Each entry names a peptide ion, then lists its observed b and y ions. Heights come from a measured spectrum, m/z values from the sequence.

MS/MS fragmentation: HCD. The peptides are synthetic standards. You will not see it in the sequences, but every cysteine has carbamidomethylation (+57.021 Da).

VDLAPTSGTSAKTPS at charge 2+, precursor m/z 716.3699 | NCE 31
203.10 -- 75 "y2+"
215.10 -- 23 "b2+"
304.15 -- 13 "y3+"
328.19 -- 100 "b3+"
399.22 -- 24 "b4+"
432.25 -- 7 "y4+"
503.28 -- 3 "y5+"
517.26 -- 55 "y11++"
552.78 -- 8 "y12++"
590.31 -- 4 "y6+"
609.32 -- 1 "y13++"
615.32 -- 2 "b13++"
691.36 -- 2 "y7+"
748.38 -- 6 "y8+"
835.42 -- 9 "y9+"
842.43 -- 1 "b9+"
936.46 -- 7 "y10+"
1000.49 -- 2 "b11+"
1033.52 -- 69 "y11+"
1104.55 -- 8 "y12+"
1128.59 -- 1 "b12+"
1217.64 -- 1 "y13+"
1229.64 -- 10 "b13+"
1332.66 -- 2 "y14+"

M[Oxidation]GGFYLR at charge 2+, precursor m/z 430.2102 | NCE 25
175.12 -- 42 "y1+"
205.06 -- 54 "b2+"
262.09 -- 20 "b3+"
288.20 -- 100 "y2+"
299.67 -- 8 "y4++"
328.18 -- 3 "y5++"
409.15 -- 6 "b4+"
451.27 -- 93 "y3+"
572.22 -- 3 "b5+"
598.33 -- 46 "y4+"
655.36 -- 73 "y5+"
712.38 -- 97 "y6+"

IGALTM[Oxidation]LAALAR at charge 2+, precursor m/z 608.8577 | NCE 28
171.11 -- 34 "b2+"
175.12 -- 13 "y1+"
242.15 -- 100 "b3+"
246.16 -- 23 "y2+"
355.23 -- 17 "b4+"
359.24 -- 19 "y3+"
381.22 -- 5 "y7++"
430.28 -- 37 "y4+"
431.74 -- 31 "y8++"
456.28 -- 8 "b5+"
488.29 -- 25 "y9++"
501.31 -- 55 "y5+"
523.80 -- 12 "y10++"
552.32 -- 9 "y11++"
603.32 -- 9 "b6+"
614.40 -- 44 "y6+"
716.40 -- 5 "b7+"
761.43 -- 41 "y7+"
787.44 -- 4 "b8+"
858.48 -- 4 "b9+"
862.48 -- 81 "y8+"
971.56 -- 2 "b10+"
975.57 -- 16 "y9+"
1046.60 -- 6 "y10+"
1103.62 -- 16 "y11+"

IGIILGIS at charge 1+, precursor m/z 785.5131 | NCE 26
171.11 -- 3 "b2+"
219.13 -- 3 "y2+"
276.16 -- 2 "y3+"
284.20 -- 68 "b3+"
389.24 -- 15 "y4+"
397.28 -- 100 "b4+"
502.32 -- 7 "y5+"
510.36 -- 29 "b5+"
567.39 -- 99 "b6+"
680.47 -- 29 "b7+"

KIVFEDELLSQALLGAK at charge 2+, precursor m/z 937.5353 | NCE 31
147.11 -- 31 "y1+"
218.15 -- 22 "y2+"
242.19 -- 31 "b2+"
275.17 -- 91 "y3+"
341.25 -- 54 "b3+"
388.26 -- 76 "y4+"
488.32 -- 19 "b4+"
501.34 -- 43 "y5+"
544.31 -- 7 "b9++"
572.38 -- 41 "y6+"
587.82 -- 6 "b10++"
617.37 -- 19 "b5+"
651.85 -- 4 "b11++"
687.37 -- 20 "b12++"
700.44 -- 24 "y7+"
732.39 -- 26 "b6+"
787.47 -- 100 "y8+"
861.44 -- 19 "b7+"
873.49 -- 2 "y16++"
900.55 -- 59 "y9+"
974.52 -- 35 "b8+"
1013.64 -- 33 "y10+"
1087.60 -- 28 "b9+"
1142.68 -- 31 "y11+"
1174.64 -- 9 "b10+"
1257.70 -- 52 "y12+"
1302.69 -- 4 "b11+"
1373.73 -- 19 "b12+"
1386.75 -- 48 "y13+"
1486.82 -- 9 "b13+"
1533.82 -- 67 "y14+"
1599.90 -- 6 "b14+"
1632.88 -- 46 "y15+"
1745.97 -- 7 "y16+"